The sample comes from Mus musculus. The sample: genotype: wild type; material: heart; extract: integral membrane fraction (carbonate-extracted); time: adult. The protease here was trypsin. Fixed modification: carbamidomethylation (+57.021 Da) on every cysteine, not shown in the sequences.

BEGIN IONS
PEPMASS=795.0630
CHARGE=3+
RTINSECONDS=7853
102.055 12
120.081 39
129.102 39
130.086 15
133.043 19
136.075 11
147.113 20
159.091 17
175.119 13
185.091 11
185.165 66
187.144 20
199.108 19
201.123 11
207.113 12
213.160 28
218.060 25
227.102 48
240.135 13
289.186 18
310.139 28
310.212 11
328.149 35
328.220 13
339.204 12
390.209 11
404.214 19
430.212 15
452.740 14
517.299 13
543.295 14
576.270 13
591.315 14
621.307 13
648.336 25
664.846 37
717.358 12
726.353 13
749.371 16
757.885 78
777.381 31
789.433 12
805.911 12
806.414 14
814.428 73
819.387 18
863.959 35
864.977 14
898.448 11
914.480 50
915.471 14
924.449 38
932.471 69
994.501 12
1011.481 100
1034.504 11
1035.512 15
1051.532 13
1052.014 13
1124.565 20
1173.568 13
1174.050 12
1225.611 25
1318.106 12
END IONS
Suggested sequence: [Formyl]-FKKEEEIPETISFEMLDAAK, probability 0.40; alternatively FK[Formyl]KEEEIPETISFEMLDAAK, probability 0.30; alternatively FKK[Formyl]EEEIPETISFEMLDAAK, probability 0.15
Positional isomers that this scan does not fully resolve.
Source protein: Protein FAM162A (Fam162a, Q9D6U8)
Protein positions: 78-97
Precursor neutral mass: 2382.167 Da
Assigned peaks for the leading candidate:
mz,ion
102.055,immonium E
120.081,immonium F
129.102,y1-H2O
130.086,y1-NH3
147.113,y1
201.123,y2-NH3
289.186,y3
310.139,int PET-H2O
328.149,int PET
404.214,y4
517.299,y5
543.295,b4-H2O
621.307,b10-H2O 2+
648.336,y6
717.358,y13-H2O 2+
726.353,y13 2+
777.381,y7
819.387,b6
924.449,y8
932.471,b7
1011.481,y9
1124.565,y10
1225.611,y11